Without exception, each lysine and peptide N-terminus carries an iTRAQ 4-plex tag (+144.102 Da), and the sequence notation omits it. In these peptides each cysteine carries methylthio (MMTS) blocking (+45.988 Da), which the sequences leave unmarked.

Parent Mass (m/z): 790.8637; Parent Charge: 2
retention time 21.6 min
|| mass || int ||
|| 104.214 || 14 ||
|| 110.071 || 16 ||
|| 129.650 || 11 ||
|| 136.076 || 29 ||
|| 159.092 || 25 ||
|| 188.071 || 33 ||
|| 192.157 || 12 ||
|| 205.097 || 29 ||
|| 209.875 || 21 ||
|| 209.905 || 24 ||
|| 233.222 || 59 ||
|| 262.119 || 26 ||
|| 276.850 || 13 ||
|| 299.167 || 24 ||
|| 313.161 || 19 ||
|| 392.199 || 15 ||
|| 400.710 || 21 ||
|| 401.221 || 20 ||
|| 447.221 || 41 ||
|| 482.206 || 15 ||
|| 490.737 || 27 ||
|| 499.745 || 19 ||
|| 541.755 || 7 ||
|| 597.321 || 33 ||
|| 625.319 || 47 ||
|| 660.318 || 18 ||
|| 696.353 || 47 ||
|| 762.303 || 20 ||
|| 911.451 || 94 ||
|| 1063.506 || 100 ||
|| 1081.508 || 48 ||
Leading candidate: AGQSHASQSTYGGW
Assignment confidence: confident
PTMs: only the fixed ones | Calculated mass: 1579.7137 Da | Mass error: -0.6 ppm | Intensity explained: 60% | Backbone bonds with an ion: 9 of 13 | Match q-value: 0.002 | Cleavage: one end was not made by the enzyme | Residues whose order the peaks leave open: A1-Q3, S4-H5, Y11-G12
What each peak is:
ion	m/z
Imm-H	110.071
Imm-Y	136.076
Imm-W	159.092
y(1)	205.097
y(2)	262.119
b(7)(2+)	392.199
b(3)	401.221
b(8)-18(2+)	447.221
y(4)	482.206
b(9)-18(2+)	490.737
b(9)(2+)	499.745
b(10)-17(2+)	541.755
a(5)	597.321
b(5)	625.319
b(12)(2+)	660.318
b(6)	696.353
b(8)	911.451
b(10)-18	1081.508

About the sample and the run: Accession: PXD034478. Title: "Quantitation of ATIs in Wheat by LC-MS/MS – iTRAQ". The study's record names Triticum aestivum and Triticum turgidum subsp. durum. Experimental condition: material: wholemeal flour (grain); extract: total extractable protein (50% 1-propanol, Tris-HCl, DTT), tryptic peptides; itraq mix: control cultivar (114, 116) and ATI-silenced line (115, 117). Proteins were cut into peptides with trypsin. The instrument used was Q Exactive HF.